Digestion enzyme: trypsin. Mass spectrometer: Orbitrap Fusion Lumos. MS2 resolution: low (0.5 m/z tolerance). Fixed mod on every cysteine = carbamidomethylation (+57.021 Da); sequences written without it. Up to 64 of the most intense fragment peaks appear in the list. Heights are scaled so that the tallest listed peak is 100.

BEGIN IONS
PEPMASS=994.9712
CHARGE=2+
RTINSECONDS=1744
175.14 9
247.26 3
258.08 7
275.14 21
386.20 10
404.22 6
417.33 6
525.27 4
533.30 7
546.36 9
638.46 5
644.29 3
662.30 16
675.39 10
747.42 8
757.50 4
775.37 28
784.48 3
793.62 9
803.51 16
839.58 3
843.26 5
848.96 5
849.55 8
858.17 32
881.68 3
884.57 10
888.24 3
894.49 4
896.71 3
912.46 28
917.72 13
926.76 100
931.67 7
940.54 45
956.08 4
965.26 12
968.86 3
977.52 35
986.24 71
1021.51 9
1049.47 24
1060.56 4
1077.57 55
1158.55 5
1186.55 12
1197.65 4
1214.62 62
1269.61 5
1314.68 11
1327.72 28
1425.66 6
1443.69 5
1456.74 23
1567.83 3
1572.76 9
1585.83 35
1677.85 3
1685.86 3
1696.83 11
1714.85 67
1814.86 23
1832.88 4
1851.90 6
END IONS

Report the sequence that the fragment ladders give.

Precursor: m/z 994.9712; charge: 2+; neutral mass: 1987.928 Da.

y ions in order from the C-terminus, measured from water plus a proton (19.018):
y1 175.14: +156.12 = R
y3 417.33: +242.19 = possibly E + L/I, or K/Q + N
y4 546.36: +129.03 = E
y5 675.39: +129.03 = E
y6 803.51: +128.12 = K/Q
y7 940.54: +137.03 = H
y8 1077.57: +137.03 = H
y9 1214.62: +137.05 = H
y10 1327.72: +113.10 = L/I
y11 1456.74: +129.02 = E
y12 1585.83: +129.09 = E
y13 1714.85: +129.02 = E
y14 1851.90: +137.05 = H
Gap between the last y ion and the whole peptide (MH+): 137.04 = H

Series: b; read from: N-terminus; start: a proton (1.007):
b2 275.14: +274.13 = possibly C(+57.02) + N, or H + H
b3 404.22: +129.08 = E
b4 533.30: +129.08 = E
b5 662.30: +129.00 = E
b6 775.37: +113.07 = L/I
b7 912.46: +137.09 = H
b8 1049.47: +137.01 = H
b9 1186.55: +137.08 = H
b10 1314.68: +128.13 = K/Q
b11 1443.69: +129.01 = E
b12 1572.76: +129.07 = E
b13 1685.86: +113.10 = L/I
b14 1814.86: +129.00 = E
(MH+ - H2O) less the final b ion: 156.06 = R

This spectrum was matched to HHEEEIHHHKEEIER, which has a computed mass of 1987.925 Da. The steps do not tell L from I or K from Q, so the letters chosen there are not shown by the ladders.

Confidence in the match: very high
Interpreted peaks: 926.76 is y(14)^2, 986.24 is precursor-H2O^2, 1714.85 is y(13), 1214.62 is y(9), 1077.57 is y(8), 940.54 is y(7), 1585.83 is y(12), 858.17 is y(13)^2, 912.46 is b(7), 775.37 is b(6), 1327.72 is y(10), 1049.47 is b(8), 1456.74 is y(11), 1814.86 is b(14), 275.14 is b(2), 803.51 is y(6), 662.30 is b(5), 917.72 is y(14)-H2O^2, 1186.55 is b(9), 1696.83 is y(13)-H2O, 1314.68 is b(10), 675.39 is y(5), 386.20 is b(3)-H2O, 1021.51 is a(8), 175.14 is y(1), 793.62 is y(12)^2, 1572.76 is b(12), 546.36 is y(4), 747.42 is a(6), 533.30 is b(4), 1851.90 is y(14), 1425.66 is b(11)-H2O, 417.33 is y(3), 404.22 is b(3), 1158.55 is a(9), 1443.69 is b(11), 848.96 is y(13)-H2O^2, 1197.65 is y(9)-NH3, 1060.56 is y(8)-NH3, 894.49 is b(7)-H2O, 525.27 is b(8)^2, 757.50 is b(6)-H2O, 1685.86 is b(13), 247.26 is a(2), 784.48 is y(12)-H2O^2, 644.29 is b(5)-H2O, 1567.83 is y(12)-H2O